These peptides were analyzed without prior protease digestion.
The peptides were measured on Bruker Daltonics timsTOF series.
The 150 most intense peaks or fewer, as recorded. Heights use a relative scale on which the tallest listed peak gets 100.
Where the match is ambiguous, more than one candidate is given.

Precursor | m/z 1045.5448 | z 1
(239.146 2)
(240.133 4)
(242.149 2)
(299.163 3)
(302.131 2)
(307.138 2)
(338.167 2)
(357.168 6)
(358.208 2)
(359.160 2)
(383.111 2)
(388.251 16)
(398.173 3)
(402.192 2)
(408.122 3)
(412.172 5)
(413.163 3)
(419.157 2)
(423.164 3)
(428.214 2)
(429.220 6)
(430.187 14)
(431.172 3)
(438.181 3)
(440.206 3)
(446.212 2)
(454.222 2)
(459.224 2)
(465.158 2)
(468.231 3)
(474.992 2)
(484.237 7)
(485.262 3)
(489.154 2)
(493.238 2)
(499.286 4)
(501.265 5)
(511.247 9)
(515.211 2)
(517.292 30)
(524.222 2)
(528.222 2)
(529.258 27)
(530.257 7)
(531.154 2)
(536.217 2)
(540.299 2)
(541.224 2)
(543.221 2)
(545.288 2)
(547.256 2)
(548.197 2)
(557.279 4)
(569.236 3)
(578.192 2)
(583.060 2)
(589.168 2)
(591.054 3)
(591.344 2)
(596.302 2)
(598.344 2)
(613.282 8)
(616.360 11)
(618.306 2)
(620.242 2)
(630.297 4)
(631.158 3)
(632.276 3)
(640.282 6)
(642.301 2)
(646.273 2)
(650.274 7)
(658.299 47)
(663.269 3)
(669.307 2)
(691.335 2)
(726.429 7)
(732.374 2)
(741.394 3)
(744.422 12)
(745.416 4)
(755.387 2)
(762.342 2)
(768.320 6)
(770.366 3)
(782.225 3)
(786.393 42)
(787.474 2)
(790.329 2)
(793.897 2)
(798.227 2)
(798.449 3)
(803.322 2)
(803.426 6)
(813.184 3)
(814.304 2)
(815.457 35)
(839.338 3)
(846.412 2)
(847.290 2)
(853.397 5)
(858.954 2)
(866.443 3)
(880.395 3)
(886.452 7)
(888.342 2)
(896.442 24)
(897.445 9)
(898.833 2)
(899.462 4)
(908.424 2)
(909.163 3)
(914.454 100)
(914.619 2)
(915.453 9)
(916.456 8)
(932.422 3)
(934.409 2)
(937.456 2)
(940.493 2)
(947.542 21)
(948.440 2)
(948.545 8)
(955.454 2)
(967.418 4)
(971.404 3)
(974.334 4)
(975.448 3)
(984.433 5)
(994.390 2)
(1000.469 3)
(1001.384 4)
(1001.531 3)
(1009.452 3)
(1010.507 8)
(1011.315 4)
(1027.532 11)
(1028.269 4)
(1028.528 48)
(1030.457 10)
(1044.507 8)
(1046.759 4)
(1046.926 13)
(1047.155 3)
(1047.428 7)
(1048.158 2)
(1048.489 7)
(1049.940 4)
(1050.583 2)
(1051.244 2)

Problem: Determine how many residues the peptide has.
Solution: The peptide is 9 residues long.

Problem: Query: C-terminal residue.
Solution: L/I, that is, leucine or isoleucine.

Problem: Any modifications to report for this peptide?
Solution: None.

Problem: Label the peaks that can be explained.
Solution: 914.454: b8; 1028.528: prec-NH3; 658.299: b6; 786.393: b7; 815.457: y7; 517.292: y4; 529.258: b5; 896.442: b8-H2O; 388.251: y3; 430.187: b4; 744.422: y6; 616.360: y5; 1027.532: prec-H2O; 897.445: b8-H2O 13C; 915.453: b8 13C; 511.247: b5-H2O; 916.456: b8 13C2; 530.257: b5 13C; 886.452: a8; 357.168: QVE internal; 640.282: b6-H2O; 412.172: b4-H2O; 501.265: a5; 499.286: y4-H2O; 745.416: y6 13C; 630.297: a6; 485.262: QVEK internal; 413.163: b4-NH3; 428.214: EAQV internal; 302.131: b3; 598.344: y5-H2O; 242.149: y2-H2O; 402.192: a4

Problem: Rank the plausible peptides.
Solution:
1) TEAQVEKQL - 0.99